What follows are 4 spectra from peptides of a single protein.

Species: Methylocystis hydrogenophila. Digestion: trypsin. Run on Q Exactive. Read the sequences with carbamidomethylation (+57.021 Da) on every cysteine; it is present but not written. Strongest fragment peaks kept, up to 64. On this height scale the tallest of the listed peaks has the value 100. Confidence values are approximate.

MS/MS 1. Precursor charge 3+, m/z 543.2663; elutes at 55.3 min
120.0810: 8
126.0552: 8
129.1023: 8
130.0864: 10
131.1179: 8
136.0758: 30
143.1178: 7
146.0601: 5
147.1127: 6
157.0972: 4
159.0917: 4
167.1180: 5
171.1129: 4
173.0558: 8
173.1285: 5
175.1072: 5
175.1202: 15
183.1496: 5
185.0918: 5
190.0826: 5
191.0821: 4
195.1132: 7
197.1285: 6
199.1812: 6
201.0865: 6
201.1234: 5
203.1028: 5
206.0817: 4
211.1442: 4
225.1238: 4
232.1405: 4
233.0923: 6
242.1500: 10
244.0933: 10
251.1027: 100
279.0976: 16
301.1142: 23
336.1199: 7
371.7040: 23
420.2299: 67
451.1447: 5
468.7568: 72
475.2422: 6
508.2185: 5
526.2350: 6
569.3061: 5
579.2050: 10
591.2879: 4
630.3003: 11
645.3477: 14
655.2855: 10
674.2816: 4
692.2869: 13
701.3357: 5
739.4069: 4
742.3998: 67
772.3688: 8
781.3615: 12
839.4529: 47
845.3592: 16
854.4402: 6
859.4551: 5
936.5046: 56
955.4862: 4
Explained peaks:
  175.1202 y1 +R
  475.2422 y3 +YH
  645.3477 y5 +GL
  742.3998 y6 +P
  371.7040 y6^2
  839.4529 y7 +P
  420.2299 y7^2
  936.5046 y8 +P
  468.7568 y8^2
  279.0976 b2 +DY
  336.1199 b3 +G
  451.1447 b4 +D
  579.2050 b5 +Q
  692.2869 b6 +L
  674.2816 b6-18
  251.1027 a2
  143.1178 int(GL-28)
  167.1180 int(PP-28)
  171.1129 int(GL)
  173.0558 int(GD)
  183.1496 int(LP-28)
  195.1132 int(PP)
  211.1442 int(LP)
  242.1500 int(QL)
  244.0933 int(DQ)
  301.1142 int(GDQ)
  136.0758 immonium Y
Rank 1: DYGDQLPPPGLYHR
Estimated probability: 0.99

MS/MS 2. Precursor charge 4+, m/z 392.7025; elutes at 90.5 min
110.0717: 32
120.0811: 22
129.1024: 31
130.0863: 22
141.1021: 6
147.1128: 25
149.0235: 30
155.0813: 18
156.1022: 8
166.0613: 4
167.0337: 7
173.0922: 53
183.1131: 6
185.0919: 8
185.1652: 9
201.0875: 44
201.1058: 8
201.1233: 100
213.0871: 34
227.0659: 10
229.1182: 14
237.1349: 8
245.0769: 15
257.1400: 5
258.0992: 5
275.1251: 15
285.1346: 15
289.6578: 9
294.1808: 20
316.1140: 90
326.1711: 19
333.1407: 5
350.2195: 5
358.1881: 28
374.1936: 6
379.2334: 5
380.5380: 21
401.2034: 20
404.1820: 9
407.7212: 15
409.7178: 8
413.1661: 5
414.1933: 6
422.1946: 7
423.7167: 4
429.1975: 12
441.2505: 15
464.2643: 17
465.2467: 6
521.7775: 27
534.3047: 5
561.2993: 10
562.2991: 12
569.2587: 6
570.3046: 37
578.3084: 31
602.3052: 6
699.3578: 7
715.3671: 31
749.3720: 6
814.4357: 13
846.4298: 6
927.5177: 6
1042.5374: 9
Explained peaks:
  147.1128 y1 +K
  294.1808 y2 +F
  441.2505 y3 +F
  578.3084 y4 +H
  289.6578 y4^2
  715.3671 y5 +H
  358.1881 y5^2
  814.4357 y6 +V
  407.7212 y6^2
  927.5177 y7 +L
  464.2643 y7^2
  1042.5374 y8 +D
  521.7775 y8^2
  570.3046 y9^2 +P
  380.5380 y9^3
  201.0875 b2 +AE
  316.1140 b3 +D
  429.1975 b4 +I
  129.1024 y1-18
  130.0863 y1-17
  561.2993 y9-18^2
  173.0922 a2
  401.2034 a4
  185.0919 int(PD-28)
  201.1233 int(DI-28)
  213.0871 int(PD)
  227.0659 int(ED-18)
  229.1182 int(DI)
  237.1349 int(VH)
  245.0769 int(ED)
  257.1400 int(HF-28)
  275.1251 int(HH)
  285.1346 int(HF)
  326.1711 int(DIP)
  350.2195 int(LVH)
  374.1936 int(VHH)
  422.1946 int(HHF)
  465.2467 int(DLVH)
  562.2991 int(PDLVH)
  569.2587 int(HHFF)
  699.3578 int(PDLVHH)
  110.0717 immonium H
  120.0811 immonium F
Rank 1: AEDIPDLVHHFFK
Estimated probability: 0.99

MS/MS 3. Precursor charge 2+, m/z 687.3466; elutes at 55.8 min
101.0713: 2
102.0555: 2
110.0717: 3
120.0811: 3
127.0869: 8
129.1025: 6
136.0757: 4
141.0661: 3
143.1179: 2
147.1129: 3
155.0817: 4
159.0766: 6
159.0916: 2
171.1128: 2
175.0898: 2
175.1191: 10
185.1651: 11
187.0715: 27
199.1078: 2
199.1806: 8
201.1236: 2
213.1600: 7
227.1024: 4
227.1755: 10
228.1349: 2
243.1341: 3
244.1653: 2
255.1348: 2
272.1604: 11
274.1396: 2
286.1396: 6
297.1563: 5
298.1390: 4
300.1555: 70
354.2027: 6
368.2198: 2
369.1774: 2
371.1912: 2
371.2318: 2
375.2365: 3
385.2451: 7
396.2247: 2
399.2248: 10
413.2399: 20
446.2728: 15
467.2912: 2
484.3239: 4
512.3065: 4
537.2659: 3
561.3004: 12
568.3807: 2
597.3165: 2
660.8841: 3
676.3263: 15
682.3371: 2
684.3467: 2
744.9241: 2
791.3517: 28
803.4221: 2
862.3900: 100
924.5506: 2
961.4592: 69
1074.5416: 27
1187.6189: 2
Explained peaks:
  175.1191 y1 +R
  375.2365 y3 +SI
  446.2728 y4 +A
  561.3004 y5 +D
  676.3263 y6 +D
  791.3517 y7 +D
  862.3900 y8 +A
  961.4592 y9 +V
  1074.5416 y10 +L
  1187.6189 y11 +I
  187.0715 b2 +GE
  300.1555 b3 +I
  413.2399 b4 +L
  512.3065 b5 +V
  159.0766 a2
  272.1604 a3
  385.2451 a4
  143.1179 int(VA-28)
  171.1128 int(VA)
  185.1651 int(LV-28)
  199.1806 int(IL-28)
  201.1236 int(SI)
  213.1600 int(LV)
  227.1755 int(IL)
  243.1341 int(EI)
  286.1396 int(VAD)
  399.2248 int(LVAD)
  102.0555 immonium E
Rank 1: GEILVADDDASIR
Estimated probability: 0.99

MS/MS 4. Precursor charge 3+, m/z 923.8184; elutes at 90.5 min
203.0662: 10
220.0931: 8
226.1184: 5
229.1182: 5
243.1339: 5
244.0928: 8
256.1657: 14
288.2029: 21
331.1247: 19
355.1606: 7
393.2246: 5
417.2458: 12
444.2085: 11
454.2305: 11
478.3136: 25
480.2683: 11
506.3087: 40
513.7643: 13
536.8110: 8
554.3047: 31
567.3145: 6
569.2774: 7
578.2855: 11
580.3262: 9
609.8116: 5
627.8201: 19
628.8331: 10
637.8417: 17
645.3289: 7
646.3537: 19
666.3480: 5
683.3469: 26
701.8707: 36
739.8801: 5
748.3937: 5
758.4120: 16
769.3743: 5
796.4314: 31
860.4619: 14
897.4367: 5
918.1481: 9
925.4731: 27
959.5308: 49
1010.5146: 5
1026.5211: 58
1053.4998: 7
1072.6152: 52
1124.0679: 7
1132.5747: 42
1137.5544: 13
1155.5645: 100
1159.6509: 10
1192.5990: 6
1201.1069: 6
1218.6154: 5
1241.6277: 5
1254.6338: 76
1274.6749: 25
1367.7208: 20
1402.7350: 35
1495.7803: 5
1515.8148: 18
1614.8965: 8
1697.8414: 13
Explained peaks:
  288.2029 y2 +IR
  417.2458 y3 +E
  554.3047 y4 +H
  683.3469 y5 +E
  796.4314 y6 +L
  925.4731 y7 +E
  1026.5211 y8 +T
  513.7643 y8^2
  1155.5645 y9 +E
  578.2855 y9^2
  1254.6338 y10 +V
  627.8201 y10^2
  1367.7208 y11 +L
  1495.7803 y12 +Q
  748.3937 y12^2
  1697.8414 y14 +SD
  1132.5747 y19^2
  1201.1069 y20^2 +H
  256.1657 b3 +LAA
  506.3087 b5 +LH
  860.4619 b8 +PQE
  959.5308 b9 +V
  480.2683 b9^2
  1072.6152 b10 +I
  536.8110 b10^2
  1159.6509 b11 +S
  580.3262 b11^2
  1274.6749 b12 +D
  637.8417 b12^2
  1402.7350 b13 +Q
  701.8707 b13^2
  1515.8148 b14 +L
  758.4120 b14^2
  1614.8965 b15 +V
  1241.6277 b22^2
  454.2305 y7-18^2
  1137.5544 y9-18
  569.2774 y9-18^2
  739.8801 y12-17^2
  1124.0679 y19-17^2
  1192.5990 y20-17^2
  628.8331 b12-18^2
  478.3136 a5
  918.1481 precursor-17^3
  203.0662 int(SD)
  226.1184 int(PQ)
  229.1182 int(EV)
  243.1339 int(EL)
  244.0928 int(DQ)
  331.1247 int(SDQ)
  355.1606 int(PQE)
  393.2246 int(AALH)
  444.2085 int(ISDQ)
  567.3145 int(PQEVI)
Rank 1: LAALHPQEVISDQLVETELEHEIR
Estimated probability: 0.99

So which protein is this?
DNA-binding transcriptional regulator NtrC (ntrC, A0A3G8M5N9, Methylocystis rosea).

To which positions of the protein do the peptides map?
GEILVADDDASIR (4-16), AEDIPDLVHHFFK (314-326), LAALHPQEVISDQLVETELEHEIR (365-388), DYGDQLPPPGLYHR (426-439).

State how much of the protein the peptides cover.
64 of the 490 residues, or 13%.